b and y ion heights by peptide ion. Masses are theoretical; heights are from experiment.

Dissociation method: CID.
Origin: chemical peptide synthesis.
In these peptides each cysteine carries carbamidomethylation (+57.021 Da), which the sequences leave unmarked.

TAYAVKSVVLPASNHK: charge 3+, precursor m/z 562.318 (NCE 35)
[
1. 173.092   2 b2+
2. 327.172   38 y6++
3. 336.155   3 b3+
4. 383.714   13 y7++
5. 398.215   2 y3+
6. 407.193   3 b4+
7. 410.732   2 b8++
8. 433.248   2 y8++
9. 460.266   6 b9++
10. 482.782   2 y9++
11. 485.247   6 y4+
12. 506.261   12 b5+
13. 516.808   9 b10++
14. 526.298   10 y10++
15. 556.284   14 y5+
16. 590.346   4 y11++
17. 634.356   3 b6+
18. 639.880   7 y12++
19. 644.369   3 b13++
20. 653.337   100 y6+
21. 675.399   10 y13++
22. 721.388   6 b7+
23. 756.930   54 y14++
24. 766.421   8 y7+
25. 769.920   4 b15++
26. 792.449   3 y15++
27. 820.456   5 b8+
28. 865.489   2 y8+
29. 919.525   37 b9+
30. 1032.609   16 b10+
]

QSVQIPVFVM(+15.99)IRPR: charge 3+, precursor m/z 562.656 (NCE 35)
[
1. 272.172   10 y2+
2. 315.166   10 b3+
3. 344.700   10 y5++
4. 428.273   5 y3+
5. 467.768   10 y7++
6. 541.357   19 y4+
7. 565.829   43 y9++
8. 622.371   95 y10++
9. 686.400   95 y11++
10. 735.934   100 y12++
11. 779.450   10 y13++
]

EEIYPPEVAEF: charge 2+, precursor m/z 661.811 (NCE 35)
[
1. 259.092   4 b2+
2. 295.129   8 y2+
3. 366.166   9 y3+
4. 372.177   13 b3+
5. 465.234   16 y4+
6. 535.240   50 b4+
7. 594.277   2 y5+
8. 632.293   8 b5+
9. 691.330   7 y6+
10. 729.345   1 b6+
11. 788.383   100 y7+
12. 858.388   32 b7+
13. 951.446   7 y8+
14. 957.456   21 b8+
15. 1028.494   17 b9+
16. 1157.536   18 b10+
]

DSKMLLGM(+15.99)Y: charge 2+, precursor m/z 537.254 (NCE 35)
[
1. 182.081   15 y1+
2. 203.066   2 b2+
3. 329.117   10 y2+
4. 331.161   5 b3+
5. 373.199   2 b7++
6. 386.138   77 y3+
7. 436.224   2 y7++
8. 446.717   19 b8++
9. 462.202   7 b4+
10. 479.740   3 y8++
11. 499.222   59 y4+
12. 575.286   53 b5+
13. 612.306   8 y5+
14. 688.370   100 b6+
15. 743.347   17 y6+
16. 745.391   9 b7+
17. 871.442   9 y7+
18. 892.427   35 b8+
]

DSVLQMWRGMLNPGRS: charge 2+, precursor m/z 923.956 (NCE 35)
[
1. 302.135   2 b3+
2. 415.219   1 b4+
3. 416.225   10 y4+
4. 508.753   2 b8++
5. 530.268   5 y5+
6. 543.277   2 b5+
7. 587.301   3 y10++
8. 643.352   5 y6+
9. 652.821   4 y11++
10. 659.326   2 b11++
11. 674.318   2 b6+
12. 716.850   3 y12++
13. 764.874   2 b13++
14. 773.393   4 y13++
15. 774.393   5 y7+
16. 793.384   2 b14++
17. 822.927   14 y14++
18. 831.414   16 y8+
19. 860.397   4 b7+
20. 866.443   100 y15++
21. 871.435   47 b15++
22. 987.515   2 y9+
23. 1016.498   11 b8+
24. 1073.520   3 b9+
25. 1173.595   1 y10+
26. 1204.560   5 b10+
27. 1304.635   2 y11+
28. 1317.644   7 b11+
29. 1431.687   19 b12+
30. 1432.694   9 y12+
31. 1528.740   2 b13+
32. 1585.761   1 b14+
]

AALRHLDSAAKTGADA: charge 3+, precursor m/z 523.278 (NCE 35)
[
1. 205.082   4 y2+
2. 256.166   2 b3+
3. 275.166   5 b5++
4. 276.119   1 y3+
5. 331.708   22 b6++
6. 333.140   2 y4+
7. 389.222   100 b7++
8. 396.198   1 y9++
9. 412.267   13 b4+
10. 432.738   34 b8++
11. 434.188   10 y5+
12. 453.712   3 y10++
13. 468.257   19 b9++
14. 503.775   16 b10++
15. 510.254   2 y11++
16. 549.326   33 b5+
17. 562.283   12 y6+
18. 567.823   3 b11++
19. 578.783   3 y12++
20. 618.346   4 b12++
21. 633.320   42 y7+
22. 646.857   4 b13++
23. 656.834   9 y13++
24. 662.410   39 b6+
25. 682.376   23 b14++
26. 704.357   26 y8+
27. 713.376   32 y14++
28. 739.889   21 b15++
29. 748.894   8 y15++
30. 777.437   6 b7+
31. 791.389   41 y9+
32. 864.469   1 b8+
33. 906.416   22 y10+
34. 935.506   2 b9+
35. 1006.543   5 b10+
]

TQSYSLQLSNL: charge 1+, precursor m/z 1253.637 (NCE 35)
[
1. 446.261   4 y4+
2. 480.209   2 b4+
3. 567.241   2 b5+
4. 574.320   24 y5+
5. 680.325   13 b6+
6. 687.404   19 y6+
7. 774.436   27 y7+
8. 808.384   49 b7+
9. 921.468   100 b8+
10. 937.499   16 y8+
11. 1008.500   69 b9+
12. 1024.531   46 y9+
13. 1122.543   81 b10+
14. 1152.589   8 y10+
]

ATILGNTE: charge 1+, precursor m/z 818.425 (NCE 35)
[
1. 249.108   2 y2+
2. 286.176   6 b3+
3. 363.151   3 y3+
4. 399.260   13 b4+
5. 420.173   10 y4+
6. 456.282   10 b5+
7. 533.257   100 y5+
8. 570.325   24 b6+
9. 646.341   30 y6+
10. 671.372   64 b7+
11. 747.388   3 y7+
]

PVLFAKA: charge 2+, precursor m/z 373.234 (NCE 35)
[
1. 197.128   51 b2+
2. 218.150   2 y2+
3. 275.173   1 y5++
4. 289.187   5 y3+
5. 310.213   14 b3+
6. 324.708   3 y6++
7. 328.710   23 b6++
8. 436.255   18 y4+
9. 457.281   6 b4+
10. 528.318   16 b5+
11. 549.340   100 y5+
12. 648.408   12 y6+
13. 656.413   4 b6+
]

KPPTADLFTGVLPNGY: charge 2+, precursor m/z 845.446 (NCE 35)
[
1. 450.198   42 y4+
2. 563.282   32 y5+
3. 564.308   7 b11++
4. 610.320   3 b6+
5. 662.351   1 y6+
6. 669.377   2 b13++
7. 719.372   3 y7+
8. 723.404   4 b7+
9. 726.398   4 b14++
10. 754.909   6 b15++
11. 820.420   8 y8+
12. 870.472   6 b8+
13. 967.488   2 y9+
14. 971.520   7 b9+
15. 1080.572   2 y10+
16. 1127.609   48 b11+
17. 1240.694   100 b12+
]